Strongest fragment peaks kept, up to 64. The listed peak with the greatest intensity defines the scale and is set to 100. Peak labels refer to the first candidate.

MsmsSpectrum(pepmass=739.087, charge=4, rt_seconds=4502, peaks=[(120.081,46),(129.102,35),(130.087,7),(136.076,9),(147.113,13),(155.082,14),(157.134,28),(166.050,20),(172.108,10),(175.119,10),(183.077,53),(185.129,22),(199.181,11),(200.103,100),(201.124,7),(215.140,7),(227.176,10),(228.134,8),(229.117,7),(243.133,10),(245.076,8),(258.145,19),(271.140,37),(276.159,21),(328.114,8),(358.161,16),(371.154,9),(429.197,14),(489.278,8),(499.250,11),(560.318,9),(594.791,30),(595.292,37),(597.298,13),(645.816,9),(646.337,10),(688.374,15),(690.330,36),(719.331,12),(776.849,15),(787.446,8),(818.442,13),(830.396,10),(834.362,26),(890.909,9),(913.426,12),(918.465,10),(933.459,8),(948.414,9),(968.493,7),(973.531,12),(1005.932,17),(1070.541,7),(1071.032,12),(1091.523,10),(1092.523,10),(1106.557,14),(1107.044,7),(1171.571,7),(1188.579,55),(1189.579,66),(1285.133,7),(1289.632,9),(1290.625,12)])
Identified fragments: 175.119 is y1 +R | 597.298 is y9^2+ | 719.331 is y11^2+ +ED | 776.849 is y12^2+ +D | 834.362 is y13^2+ +D | 890.909 is y14^2+ +L | 948.414 is y15^2+ +D | 1005.932 is y16^2+ +D | 227.176 is b2 +IL | 830.396 is b7 | 1290.625 is y10-18 | 645.816 is y10-18^2+ | 199.181 is a2 | 120.081 is immonium F | 136.076 is immonium Y
Potential peptides:
1. ILEPDDFLDDLDDEDYEEDTPKRR, 90%
Modified residues: none
Elemental formula: C126H189N31O51
Theoretical neutral mass: 2952.3149 Da
Matched intensity: 19%
Cleavages seen: 10 of 23
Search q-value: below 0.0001
Protein: Zinc finger protein ubi-d4 (DPF2, Q92785)
Taxon: Homo sapiens
Neutral mass: 2952.319 Da
Stretches of unproven order: E3-F7, E14-D15, Y16-R23
Probable second peptide in the scan: AQALEDLAGFKELFQTPGTDKPTTDEK, 4+, precursor 738.37. Ions: 147.113 is y1 | 200.103 is b2 | 271.140 is b3 | 690.330 is y6 | 933.459 is y8 | 1091.523 is y10 | 1188.579 is y11 | 1289.632 is y12

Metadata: Sample source (organism): Homo sapiens. Sample conditions: strain: HEK-293T; material: nuclear extract; extract: mNeonGreen-Trap immunoprecipitation. Proteolytic enzyme: trypsin. These are HCD spectra acquired on Orbitrap Exploris 480.